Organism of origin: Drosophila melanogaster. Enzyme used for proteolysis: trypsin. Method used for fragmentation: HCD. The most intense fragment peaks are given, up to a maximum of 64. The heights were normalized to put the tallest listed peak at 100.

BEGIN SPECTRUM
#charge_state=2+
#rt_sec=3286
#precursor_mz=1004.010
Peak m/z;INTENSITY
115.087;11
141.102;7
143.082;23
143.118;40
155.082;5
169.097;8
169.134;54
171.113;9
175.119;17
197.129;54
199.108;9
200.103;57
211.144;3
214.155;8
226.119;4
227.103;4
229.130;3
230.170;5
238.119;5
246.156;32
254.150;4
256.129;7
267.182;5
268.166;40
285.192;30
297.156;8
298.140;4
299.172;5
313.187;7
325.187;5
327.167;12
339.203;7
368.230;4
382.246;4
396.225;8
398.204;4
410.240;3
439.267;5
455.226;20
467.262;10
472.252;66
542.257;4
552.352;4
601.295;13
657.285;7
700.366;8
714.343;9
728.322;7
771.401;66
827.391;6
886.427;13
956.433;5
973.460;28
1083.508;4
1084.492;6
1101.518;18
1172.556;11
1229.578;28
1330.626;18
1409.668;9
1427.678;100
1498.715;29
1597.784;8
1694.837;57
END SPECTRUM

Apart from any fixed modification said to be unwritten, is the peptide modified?
No.

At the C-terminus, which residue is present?
That is arginine (R).

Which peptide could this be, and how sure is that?
AAGIPVAPTGAQSDAVEPEAR
Reliability: 0.99

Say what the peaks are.
m/z 175.12: y1
m/z 246.16: y2
m/z 472.25: y4
m/z 601.30: y5
m/z 700.37: y6
m/z 771.40: y7
m/z 886.43: y8
m/z 973.46: y9
m/z 1101.52: y10
m/z 1172.56: y11
m/z 1229.58: y12
m/z 1330.63: y13
m/z 1427.68: y14
m/z 714.34: y14^2+
m/z 1498.72: y15
m/z 1597.78: y16
m/z 1694.84: y17
m/z 143.08: b2
m/z 200.10: b3
m/z 313.19: b4
m/z 410.24: b5
m/z 229.13: y2-17
m/z 455.23: y4-17
m/z 956.43: y9-17
m/z 1083.51: y10-18
m/z 1084.49: y10-17
m/z 542.26: y10-18^2+
m/z 1409.67: y14-18
m/z 115.09: a2
m/z 285.19: a4
m/z 382.25: a5
m/z 141.10: internal-AP-28
m/z 143.12: internal-GI-28
m/z 169.10: internal-AP
m/z 169.13: internal-PV-28
m/z 171.11: internal-GI
m/z 197.13: internal-PV
m/z 199.11: internal-PT
m/z 211.14: internal-IP
m/z 227.10: internal-EP
m/z 238.12: internal-PTG-18
m/z 256.13: internal-PTG
m/z 268.17: internal-GIP
m/z 298.14: internal-PEA
m/z 327.17: internal-APTG
m/z 339.20: internal-AGIP

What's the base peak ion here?
The m/z 1427.678 peak is y14, meaning the last 14 residues (PTGAQSDAVEPEAR), charge 1+.